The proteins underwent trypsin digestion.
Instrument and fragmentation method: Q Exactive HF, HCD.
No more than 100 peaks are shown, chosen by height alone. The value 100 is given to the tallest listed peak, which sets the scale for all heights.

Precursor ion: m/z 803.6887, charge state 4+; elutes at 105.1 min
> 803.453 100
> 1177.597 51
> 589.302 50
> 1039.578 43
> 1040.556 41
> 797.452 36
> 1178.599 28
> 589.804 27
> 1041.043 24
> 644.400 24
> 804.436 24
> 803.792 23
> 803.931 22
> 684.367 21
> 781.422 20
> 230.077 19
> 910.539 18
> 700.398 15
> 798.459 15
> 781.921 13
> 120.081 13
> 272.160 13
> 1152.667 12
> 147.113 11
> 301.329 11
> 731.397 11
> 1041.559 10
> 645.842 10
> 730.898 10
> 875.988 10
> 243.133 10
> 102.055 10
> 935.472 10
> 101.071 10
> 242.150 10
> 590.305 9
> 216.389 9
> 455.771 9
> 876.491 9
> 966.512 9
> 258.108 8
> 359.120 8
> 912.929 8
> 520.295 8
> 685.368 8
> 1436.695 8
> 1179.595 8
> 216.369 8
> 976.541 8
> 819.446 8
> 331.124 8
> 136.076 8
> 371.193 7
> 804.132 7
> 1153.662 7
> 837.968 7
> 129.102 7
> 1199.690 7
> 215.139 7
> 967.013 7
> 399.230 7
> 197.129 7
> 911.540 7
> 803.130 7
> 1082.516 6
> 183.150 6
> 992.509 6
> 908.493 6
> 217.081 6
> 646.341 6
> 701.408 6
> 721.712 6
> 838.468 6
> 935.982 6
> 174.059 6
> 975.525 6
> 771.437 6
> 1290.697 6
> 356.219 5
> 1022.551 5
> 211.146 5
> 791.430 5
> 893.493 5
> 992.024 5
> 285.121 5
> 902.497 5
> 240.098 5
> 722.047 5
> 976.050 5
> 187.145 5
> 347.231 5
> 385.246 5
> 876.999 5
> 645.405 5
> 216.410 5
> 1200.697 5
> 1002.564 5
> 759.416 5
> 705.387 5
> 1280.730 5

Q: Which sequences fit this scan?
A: RELEGVILELQEQLTGLIPGDHAPLAQGSK (99%)

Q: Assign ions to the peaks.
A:
147.11: y1
700.40: y7
771.44: y8
908.49: y9
1177.60: y12
589.30: y12++
1290.70: y13
645.84: y13++
730.90: y15++
781.42: y16++
837.97: y17++
966.51: y19++
399.23: b3
684.37: b6
797.45: b7
910.54: b8
455.77: b8++
1039.58: b9
520.30: b9++
1152.67: b10
1280.73: b11
705.39: b12++
1022.55: b29+++
129.10: y1-H2O
183.15: internal-IP-CO
187.15: internal-LT-CO
197.13: internal-LT-H2O
211.15: internal-IP
215.14: internal-LT
240.10: internal-QE-H2O
242.15: internal-LQ
243.13: internal-EL
258.11: internal-QE
272.16: internal-LTG
356.22: internal-ILE
371.19: internal-ELQ
385.25: internal-LTGL
101.07: imm. Q
102.06: imm. E
589.80: y12++ 13C
590.31: y12++ 13C2
646.34: y13++ 13C
685.37: b6 13C
701.41: y7 13C
731.40: y15++ 13C
781.92: y16++ 13C
798.46: b7 13C
838.47: y17++ 13C
911.54: b8 13C
967.01: y19++ 13C
1153.66: b10 13C
1178.60: y12 13C
1179.60: y12 13C2